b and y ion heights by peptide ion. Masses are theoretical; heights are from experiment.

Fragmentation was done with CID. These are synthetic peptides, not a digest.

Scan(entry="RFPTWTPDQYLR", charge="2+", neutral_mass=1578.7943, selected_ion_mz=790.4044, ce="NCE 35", mz=[304.177,451.266,501.246,502.277,579.325,638.820,646.807,688.357,694.352,712.354,892.452,1001.484,1078.532,1129.542,1179.579,1276.632,1292.606,1405.690,1423.700], intensity=[3.0,1.0,1.0,2.0,89.0,1.0,3.0,4.0,1.0,2.0,4.0,100.0,3.0,7.0,1.0,17.0,5.0,10.0,13.0], annotation=["b2","y3","b8(2+)","b4","y4","y10(2+)","b10(2+)","b5","y5","y11(2+)","y7","b8","y8","b9","y9","y10","b10","b11","y11"])

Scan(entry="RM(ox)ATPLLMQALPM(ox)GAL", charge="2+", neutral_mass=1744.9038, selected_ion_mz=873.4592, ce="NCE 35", mz=[476.229,504.249,565.296,617.333,686.365,688.370,743.883,772.393,799.449,807.912,816.428,930.490,947.469,1058.549,1060.553,1129.586,1242.670,1270.690], intensity=[5.0,64.0,2.0,14.0,4.0,4.0,8.0,4.0,25.0,37.0,15.0,13.0,11.0,10.0,6.0,16.0,100.0,14.0], annotation=["b4","y5","b10(2+)","y6","b6","y7","b13(2+)","b14(2+)","b7","b15(2+)","y8","b8","y9","b9","y10","b10","b11","y12"])

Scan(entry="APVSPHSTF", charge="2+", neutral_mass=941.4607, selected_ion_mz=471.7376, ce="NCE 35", mz=[166.086,169.097,267.134,268.166,295.158,338.158,354.166,355.198,387.693,389.198,436.219,452.250,491.225,588.278,589.309,675.310,676.341,774.378,777.389,871.431], intensity=[11.0,24.0,8.0,33.0,2.0,3.0,7.0,13.0,24.0,30.0,100.0,3.0,15.0,27.0,17.0,88.0,36.0,50.0,11.0,4.0], annotation=["y1","b2","y2","b3","b6(2+)","y6(2+)","y3","b4","y7(2+)","b8(2+)","y8(2+)","b5","y4","y5","b6","y6","b7","y7","b8","y8"])

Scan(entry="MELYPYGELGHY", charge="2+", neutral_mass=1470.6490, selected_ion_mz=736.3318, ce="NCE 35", mz=[261.090,374.174,376.162,468.217,489.246,537.238,549.748,606.290,645.795,675.310,797.354,838.373,935.426,983.418,1096.502,1098.489,1211.573], intensity=[15.0,28.0,1.0,4.0,3.0,17.0,2.0,2.0,3.0,4.0,1.0,3.0,100.0,2.0,1.0,18.0,11.0], annotation=["b2","b3","y3","y8(2+)","y4","b4","y9(2+)","y10(2+)","b11(2+)","y6","b6","y7","y8","b8","b9","y9","y10"])

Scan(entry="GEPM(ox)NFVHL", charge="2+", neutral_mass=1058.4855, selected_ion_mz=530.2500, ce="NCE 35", mz=[187.071,269.161,437.218,464.703,873.429], intensity=[1.0,1.0,100.0,2.0,6.0], annotation=["b2","y2","y7(2+)","b8(2+)","y7"])

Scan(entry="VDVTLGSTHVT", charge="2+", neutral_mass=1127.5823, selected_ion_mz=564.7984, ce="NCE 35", mz=[215.103,219.134,314.171,356.193,357.693,415.219,455.735,457.241,457.751,505.269,515.264,528.303,544.273,585.324,601.294,672.356,714.378,773.404,815.426,910.463,914.494,1009.531,1029.521], intensity=[7.0,5.0,8.0,7.0,1.0,10.0,22.0,17.0,10.0,67.0,2.0,47.0,20.0,7.0,100.0,3.0,26.0,2.0,29.0,21.0,12.0,14.0,2.0], annotation=["b2","y2","b3","y3","y7(2+)","b4","b9(2+)","y4","y9(2+)","b10(2+)","y10(2+)","b5","y5","b6","y6","b7","y7","b8","y8","b9","y9","b10","y10"])

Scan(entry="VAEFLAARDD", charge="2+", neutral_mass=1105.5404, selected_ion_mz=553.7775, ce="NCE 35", mz=[171.113,249.072,274.127,300.155,330.669,404.203,405.173,429.745,447.224,468.725,476.210,487.259,504.243,547.247,560.308,631.345,660.331,702.382,807.400,858.483,936.442,973.510,1007.479], intensity=[13.3,27.5,4.1,22.4,7.1,6.1,57.1,24.5,37.7,34.7,99.0,100.0,58.2,61.2,12.2,49.0,75.5,27.5,47.9,65.3,36.7,5.1,6.1], annotation=["b2","y2","y5(2+)","b3","y6(2+)","y7(2+)","y3","b8(2+)","b4","y8(2+)","y4","b9(2+)","y9(2+)","y5","b5","b6","y6","b7","y7","b8","y8","b9","y9"])

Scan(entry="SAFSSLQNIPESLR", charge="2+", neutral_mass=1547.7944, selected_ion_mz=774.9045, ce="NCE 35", mz=[375.235,504.278,593.293,601.330,622.336,695.870,714.414,721.352,828.457,835.394,948.479,956.516,1045.531,1069.600,1156.632,1174.574,1243.664,1374.690], intensity=[3.0,1.0,3.0,100.0,2.0,7.0,8.0,4.0,12.0,4.0,57.0,13.0,1.0,4.0,3.0,2.0,2.0,3.0], annotation=["y3","y4","b6","y5","y11(2+)","y12(2+)","y6","b7","y7","b8","b9","y8","b10","y9","y10","b11","y11","b13"])

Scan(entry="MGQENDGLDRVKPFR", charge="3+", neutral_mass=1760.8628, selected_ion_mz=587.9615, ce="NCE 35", mz=[175.119,189.069,317.128,401.756,419.240,446.170,459.269,515.811,544.322,547.335,560.213,601.836,646.404,658.857,672.322,675.240,723.378,787.408,794.383,802.505,815.918,960.373], intensity=[1.1,1.1,5.7,19.3,11.4,4.5,5.7,1.1,100.0,3.4,4.5,12.5,2.3,35.2,3.4,12.5,50.0,15.9,2.3,2.3,79.5,2.3], annotation=["y1","b2","b3","y6(2+)","y3","b4","y7(2+)","y8(2+)","y9(2+)","y4","b5","y10(2+)","y5","y11(2+)","b12(2+)","b6","y12(2+)","y13(2+)","b14(2+)","y6","y14(2+)","b9"])

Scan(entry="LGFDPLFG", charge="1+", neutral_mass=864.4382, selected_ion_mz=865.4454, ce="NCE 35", mz=[433.208,530.261,548.271,643.345,695.340,752.361,790.413], intensity=[25.0,2.0,3.0,30.0,2.0,2.0,100.0], annotation=["b4","b5","y5","b6","y6","y7","b7"])